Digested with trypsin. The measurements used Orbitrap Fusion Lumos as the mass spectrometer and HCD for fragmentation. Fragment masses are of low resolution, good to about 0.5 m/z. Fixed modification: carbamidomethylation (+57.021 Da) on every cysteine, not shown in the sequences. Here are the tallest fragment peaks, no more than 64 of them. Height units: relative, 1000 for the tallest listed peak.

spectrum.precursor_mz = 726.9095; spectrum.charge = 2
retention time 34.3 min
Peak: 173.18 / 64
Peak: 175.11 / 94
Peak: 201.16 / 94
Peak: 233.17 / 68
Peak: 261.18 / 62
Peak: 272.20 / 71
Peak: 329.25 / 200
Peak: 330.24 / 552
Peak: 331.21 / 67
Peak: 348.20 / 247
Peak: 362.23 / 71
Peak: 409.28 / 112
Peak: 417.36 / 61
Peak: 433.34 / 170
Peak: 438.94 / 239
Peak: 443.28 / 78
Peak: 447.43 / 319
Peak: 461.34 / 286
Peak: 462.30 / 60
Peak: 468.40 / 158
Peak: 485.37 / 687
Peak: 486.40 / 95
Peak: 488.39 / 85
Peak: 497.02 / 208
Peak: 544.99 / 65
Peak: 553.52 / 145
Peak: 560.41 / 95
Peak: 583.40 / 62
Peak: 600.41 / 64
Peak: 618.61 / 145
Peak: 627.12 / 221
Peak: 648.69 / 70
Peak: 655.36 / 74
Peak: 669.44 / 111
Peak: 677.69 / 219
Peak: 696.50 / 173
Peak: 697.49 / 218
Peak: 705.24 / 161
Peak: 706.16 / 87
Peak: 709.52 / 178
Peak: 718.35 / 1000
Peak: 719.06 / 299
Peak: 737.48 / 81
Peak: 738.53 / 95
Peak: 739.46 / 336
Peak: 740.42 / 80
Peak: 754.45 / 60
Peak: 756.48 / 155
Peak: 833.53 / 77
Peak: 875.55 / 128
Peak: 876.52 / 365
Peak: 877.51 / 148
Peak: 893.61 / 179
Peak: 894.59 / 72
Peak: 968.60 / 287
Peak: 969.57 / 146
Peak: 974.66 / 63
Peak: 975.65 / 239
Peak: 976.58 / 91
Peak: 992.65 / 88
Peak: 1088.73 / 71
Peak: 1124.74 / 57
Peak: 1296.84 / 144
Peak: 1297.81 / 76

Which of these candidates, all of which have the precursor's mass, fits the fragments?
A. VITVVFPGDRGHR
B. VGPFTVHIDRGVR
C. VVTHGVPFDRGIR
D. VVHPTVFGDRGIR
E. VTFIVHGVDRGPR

Best fit: E
Matched b and y ions stand at 4 for A, 7 for B, 3 for C, 4 for D and 21 for E.

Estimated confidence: 99%
Explained peaks: prec-H2O++ 718.35, y4 485.37, b3-H2O 330.24, y8-NH3 876.52, y7-NH3 739.46, y8++ 447.43, b9 968.60, b4 461.34, b3 348.20, y9-NH3 975.65, y11++ 627.12, y12++ 677.69, b6 697.49, y9++ 497.02, y3 329.25, y8 893.61, a4 433.34, y4-NH3 468.40, y7 756.48, y8-NH3 isotope 877.51, b9 isotope 969.57, y10++ 553.52, y8-H2O 875.55, a6 669.44, y4 isotope 486.40, b5 560.41, y7-H2O 738.53, y1 175.11, b2 201.16, y9-NH3 isotope 976.58, y9 992.65, y7-NH3 isotope 740.42, b4-H2O 443.28, y8 isotope 894.59, y2 272.20, y10-NH3 1088.73, a2 173.18, y5 600.41, y9-H2O 974.66, y5-NH3 583.40, b4 isotope 462.30, b7 754.45, b10 1124.74